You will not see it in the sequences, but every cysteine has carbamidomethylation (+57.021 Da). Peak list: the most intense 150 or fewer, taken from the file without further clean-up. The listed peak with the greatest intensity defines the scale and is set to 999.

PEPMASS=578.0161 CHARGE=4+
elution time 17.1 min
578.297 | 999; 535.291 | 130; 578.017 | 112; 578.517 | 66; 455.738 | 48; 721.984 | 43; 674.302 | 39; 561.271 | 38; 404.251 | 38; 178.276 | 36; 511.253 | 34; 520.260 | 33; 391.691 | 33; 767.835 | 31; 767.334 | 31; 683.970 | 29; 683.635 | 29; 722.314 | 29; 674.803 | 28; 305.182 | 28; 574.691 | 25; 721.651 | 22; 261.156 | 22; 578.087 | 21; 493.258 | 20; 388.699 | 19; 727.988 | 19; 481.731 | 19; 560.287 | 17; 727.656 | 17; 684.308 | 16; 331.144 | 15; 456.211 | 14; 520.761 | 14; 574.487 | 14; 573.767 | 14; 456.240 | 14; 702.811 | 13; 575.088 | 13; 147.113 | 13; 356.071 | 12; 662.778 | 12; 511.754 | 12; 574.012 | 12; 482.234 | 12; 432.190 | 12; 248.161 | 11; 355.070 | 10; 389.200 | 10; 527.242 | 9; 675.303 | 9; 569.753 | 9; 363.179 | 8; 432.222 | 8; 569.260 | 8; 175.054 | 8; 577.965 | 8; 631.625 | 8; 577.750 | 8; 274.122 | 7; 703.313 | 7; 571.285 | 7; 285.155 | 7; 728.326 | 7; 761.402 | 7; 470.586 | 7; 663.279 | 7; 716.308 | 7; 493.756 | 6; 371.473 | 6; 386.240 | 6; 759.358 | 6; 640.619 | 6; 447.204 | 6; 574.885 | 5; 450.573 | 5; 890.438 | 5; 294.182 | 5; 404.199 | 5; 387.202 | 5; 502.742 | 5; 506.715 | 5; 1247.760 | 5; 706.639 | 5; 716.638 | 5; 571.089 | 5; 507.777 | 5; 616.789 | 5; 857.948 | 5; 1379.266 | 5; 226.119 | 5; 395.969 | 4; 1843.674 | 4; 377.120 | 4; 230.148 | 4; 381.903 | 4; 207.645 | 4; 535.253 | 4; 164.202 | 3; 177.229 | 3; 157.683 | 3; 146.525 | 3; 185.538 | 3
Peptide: TREVLRDDCSDGETREENK
Match confidence: very high, 99%
Not ruled out: nothing close
Modified residues: only the fixed ones | Elemental formula: C89H149N31O39S | Bond coverage: 9 of 18 | Source protein: Isoform 3 of Zinc finger protein 655 (ZNF655, Q8N720-3) | Position in protein: 71-89 | Order not fixed by the main ion series: T1-E3, V4-D8, C9-S10, T14-E16
Identified fragments: 147.113 y1, 261.156 y2, 387.202 b3, 388.699 y6^2, 389.200 y6^2 13C, 481.731 y8^2, 482.234 y8^2 13C, 493.258 b8^2, 493.756 b8^2 13C, 578.017 parent^4, 616.789 b10^2, 640.619 b16^3, 662.778 y11^2, 663.279 y11^2 13C, 674.302 b11^2, 674.803 b11^2 13C, 675.303 b11^2 13C2, 683.635 b17^3, 683.970 b17^3 13C, 684.308 b17^3 13C2, 702.811 b12^2, 703.313 b12^2 13C, 721.651 b18^3, 721.984 b18^3 13C, 722.314 b18^3 13C2, 759.358 y6-17, 767.334 b13^2, 767.835 b13^2 13C

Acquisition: The study's record names Homo sapiens and Mus musculus. Sample conditions: genotype: JMJD5 wild type. Protein cleavage by trypsin. Spectra from Orbitrap Fusion Lumos, fragmentation method HCD.